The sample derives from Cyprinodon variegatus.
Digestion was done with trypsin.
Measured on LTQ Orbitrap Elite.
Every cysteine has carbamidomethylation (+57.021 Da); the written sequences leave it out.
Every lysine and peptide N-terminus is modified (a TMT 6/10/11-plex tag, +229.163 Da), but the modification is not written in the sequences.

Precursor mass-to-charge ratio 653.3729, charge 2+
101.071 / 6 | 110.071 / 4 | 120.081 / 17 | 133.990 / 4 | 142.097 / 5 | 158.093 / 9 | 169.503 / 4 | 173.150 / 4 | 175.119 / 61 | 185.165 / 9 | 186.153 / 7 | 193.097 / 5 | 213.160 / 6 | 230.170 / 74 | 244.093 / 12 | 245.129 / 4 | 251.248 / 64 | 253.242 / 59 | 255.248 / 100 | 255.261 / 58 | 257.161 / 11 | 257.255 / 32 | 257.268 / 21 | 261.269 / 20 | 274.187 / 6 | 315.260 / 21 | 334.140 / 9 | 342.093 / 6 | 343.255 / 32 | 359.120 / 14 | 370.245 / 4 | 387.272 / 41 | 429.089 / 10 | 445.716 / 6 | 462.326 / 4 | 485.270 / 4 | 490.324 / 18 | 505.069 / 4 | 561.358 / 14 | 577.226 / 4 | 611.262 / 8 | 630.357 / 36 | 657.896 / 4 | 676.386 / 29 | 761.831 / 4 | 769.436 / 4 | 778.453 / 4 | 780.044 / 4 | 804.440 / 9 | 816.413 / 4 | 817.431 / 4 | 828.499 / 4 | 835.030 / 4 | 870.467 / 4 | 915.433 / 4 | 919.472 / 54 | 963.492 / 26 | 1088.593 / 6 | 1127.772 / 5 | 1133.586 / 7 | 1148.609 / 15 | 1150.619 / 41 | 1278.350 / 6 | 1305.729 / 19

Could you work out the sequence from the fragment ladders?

The precursor, m/z 653.3729 with charge state 2+, has neutral mass 1304.731 Da.

y ladder, starting at 19.018 for water plus a proton, read from the C-terminus:
y1 175.119: +156.101 = R
y2 274.187: +99.068 = V
y3 387.272: +113.085 = L/I
y5 630.357: +243.085 = a gap, perhaps D + Q, or E + N, or G + W
y7 816.413: +186.056 = a gap, perhaps A + D, or E + G
y8 963.492: +147.079 = F
Step from the final y ion to the whole peptide (MH+): 342.25 = L/I with the terminal +229.16

b series, N-terminal residue first, counted from a proton (1.007):
b1 343.255: +342.248 = L/I with the terminal +229.16
b2 490.324: +147.069 = F
b3 561.358: +71.034 = A
b4 676.386: +115.028 = D
b5 804.440: +128.054 = Q
b6 919.472: +115.032 = D
Whole peptide (MH+, less water) minus the last b ion: 368.26 = an unread stretch

It matches LFADQDLVR, which is 1304.729 Da by calculation. Caveat: nothing in these steps tells L from I.

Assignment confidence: confident
Fragment matches: {"immonium Q": 101.071, "immonium F": 120.081, "y1-NH3": 158.093, "y1": 175.119, "intact tag": 230.170, "y2-NH3": 257.161, "y2": 274.187, "a1": 315.260, "int. FAD": 334.140, "b1": 343.255, "int. DQD": 359.120, "y3-NH3": 370.245, "y3": 387.272, "a2": 462.326, "y4-NH3": 485.270, "b2": 490.324, "b3": 561.358, "y5": 630.357, "b4": 676.386, "b5": 804.440, "y7": 816.413, "b6": 919.472, "y8": 963.492, "p": 1305.729}